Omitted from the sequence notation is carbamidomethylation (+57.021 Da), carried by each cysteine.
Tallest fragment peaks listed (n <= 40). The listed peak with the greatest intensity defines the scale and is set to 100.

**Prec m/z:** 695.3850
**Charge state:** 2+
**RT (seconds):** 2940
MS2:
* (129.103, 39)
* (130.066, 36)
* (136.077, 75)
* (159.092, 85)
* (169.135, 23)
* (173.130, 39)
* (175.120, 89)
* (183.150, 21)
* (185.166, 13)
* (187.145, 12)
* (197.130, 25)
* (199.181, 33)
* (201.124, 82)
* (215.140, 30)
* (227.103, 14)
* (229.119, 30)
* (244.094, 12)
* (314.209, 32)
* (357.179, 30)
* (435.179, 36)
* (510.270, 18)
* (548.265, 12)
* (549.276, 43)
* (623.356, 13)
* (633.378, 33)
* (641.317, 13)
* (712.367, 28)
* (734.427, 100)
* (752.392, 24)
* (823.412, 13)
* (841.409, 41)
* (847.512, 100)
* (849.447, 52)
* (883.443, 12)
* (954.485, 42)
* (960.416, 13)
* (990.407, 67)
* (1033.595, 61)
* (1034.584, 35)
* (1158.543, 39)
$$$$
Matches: {"LDQWLTTMLLR": "99%"}
Formula: C63H104N16O17S; Theoretical neutral mass: 1388.7486 Da; Precursor error: +4.9 ppm; Bonds covered: 6 of 10; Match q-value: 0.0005; Order not shown by the fragments: L1-D2, T7-L10
Peaks accounted for: immonium W (159.09) | y1+ (175.12) | internal LT-CO (187.15) | internal LT-H2O (197.13) | a2+ (201.12) | internal LT (215.14) | b2+ (229.12) | internal DQ (244.09) | b3+ (357.18) | y5+ (633.38) | y6+ (734.43) | b7-NH3+ (841.41) | y7+ (847.51) | y8+ (1033.60)

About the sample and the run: The origin of the sample is Homo sapiens. Sample conditions: material: lens fiber cells; extract: urea-insoluble fraction. Enzyme: trypsin. Instrument used: Q Exactive. Fragmentation used: HCD.